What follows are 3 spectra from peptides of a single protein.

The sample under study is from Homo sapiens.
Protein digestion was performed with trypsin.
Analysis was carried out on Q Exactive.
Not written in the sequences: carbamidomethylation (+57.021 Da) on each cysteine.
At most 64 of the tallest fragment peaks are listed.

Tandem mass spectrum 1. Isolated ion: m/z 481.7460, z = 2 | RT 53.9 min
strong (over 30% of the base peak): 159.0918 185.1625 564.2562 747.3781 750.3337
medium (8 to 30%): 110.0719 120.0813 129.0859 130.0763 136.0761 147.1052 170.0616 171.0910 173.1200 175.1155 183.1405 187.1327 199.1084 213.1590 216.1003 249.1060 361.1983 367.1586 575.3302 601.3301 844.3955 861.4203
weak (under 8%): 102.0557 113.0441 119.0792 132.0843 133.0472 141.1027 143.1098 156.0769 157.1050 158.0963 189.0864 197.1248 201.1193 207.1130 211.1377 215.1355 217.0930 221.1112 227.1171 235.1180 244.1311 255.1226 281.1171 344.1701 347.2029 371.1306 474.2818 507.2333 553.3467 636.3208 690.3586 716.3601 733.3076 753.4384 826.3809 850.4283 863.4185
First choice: VIWGCATR
ID confidence: 99%
Fragment matches: 159.0918 -> imm(W), 185.1625 -> a2, 213.1590 -> b2, 347.2029 -> y3, 367.1586 -> y6-NH3(2+), 507.2333 -> y4, 564.2562 -> y5, 733.3076 -> y6-NH3, 750.3337 -> y6, 863.4185 -> y7

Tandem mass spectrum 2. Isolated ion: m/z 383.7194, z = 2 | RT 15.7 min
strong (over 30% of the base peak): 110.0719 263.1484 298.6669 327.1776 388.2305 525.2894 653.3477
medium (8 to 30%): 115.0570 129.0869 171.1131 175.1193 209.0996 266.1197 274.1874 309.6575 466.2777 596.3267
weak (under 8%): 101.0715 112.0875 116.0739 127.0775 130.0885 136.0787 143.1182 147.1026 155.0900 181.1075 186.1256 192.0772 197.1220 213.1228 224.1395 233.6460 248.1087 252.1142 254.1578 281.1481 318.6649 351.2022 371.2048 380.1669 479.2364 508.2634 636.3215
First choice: LGAHNVR
ID confidence: 99%
Fragment matches: 110.0719 -> imm(H), 112.0875 -> imm(R-NH3), 143.1182 -> a2, 171.1131 -> b2, 175.1193 -> y1, 224.1395 -> b3-H2O, 263.1484 -> y4(2+), 274.1874 -> y2, 298.6669 -> y5(2+), 318.6649 -> y6-NH3(2+), 327.1776 -> y6(2+), 371.2048 -> y3-NH3, 380.1669 -> int(GAHN), 388.2305 -> y3, 508.2634 -> y4-NH3, 525.2894 -> y4, 596.3267 -> y5, 636.3215 -> y6-NH3, 653.3477 -> y6

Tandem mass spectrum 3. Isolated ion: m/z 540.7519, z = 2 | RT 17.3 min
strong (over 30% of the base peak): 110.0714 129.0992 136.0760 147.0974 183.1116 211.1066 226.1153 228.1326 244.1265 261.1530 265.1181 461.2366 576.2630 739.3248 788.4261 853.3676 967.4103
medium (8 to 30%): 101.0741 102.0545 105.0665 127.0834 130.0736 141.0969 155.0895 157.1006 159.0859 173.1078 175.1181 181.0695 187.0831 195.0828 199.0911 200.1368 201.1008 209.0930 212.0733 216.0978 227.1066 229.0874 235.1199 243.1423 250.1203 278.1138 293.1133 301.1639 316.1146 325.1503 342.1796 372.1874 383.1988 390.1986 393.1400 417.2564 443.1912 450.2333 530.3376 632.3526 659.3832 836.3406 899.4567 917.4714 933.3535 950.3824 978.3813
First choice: LNNYDAENK
ID confidence: 99%
Fragment matches: 102.0545 -> imm(E), 136.0760 -> imm(Y), 200.1368 -> a2, 211.1066 -> b2-NH3, 228.1326 -> b2, 244.1265 -> y2-NH3, 250.1203 -> int(NY-CO), 261.1530 -> y2, 278.1138 -> int(NY), 316.1146 -> int(DAE), 325.1503 -> b3-NH3, 342.1796 -> b3, 372.1874 -> y3-H2O, 390.1986 -> y3, 393.1400 -> int(NYD), 461.2366 -> y4, 576.2630 -> y5, 739.3248 -> y6, 836.3406 -> y7-NH3, 853.3676 -> y7, 950.3824 -> y8-NH3, 967.4103 -> y8

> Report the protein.
Myeloblastin (PRTN3, P24158).

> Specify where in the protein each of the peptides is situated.
LGAHNVR (85-91), LNNYDAENK (107-115), VIWGCATR (220-227).

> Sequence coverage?
In residues: 24 of 256, or 9%.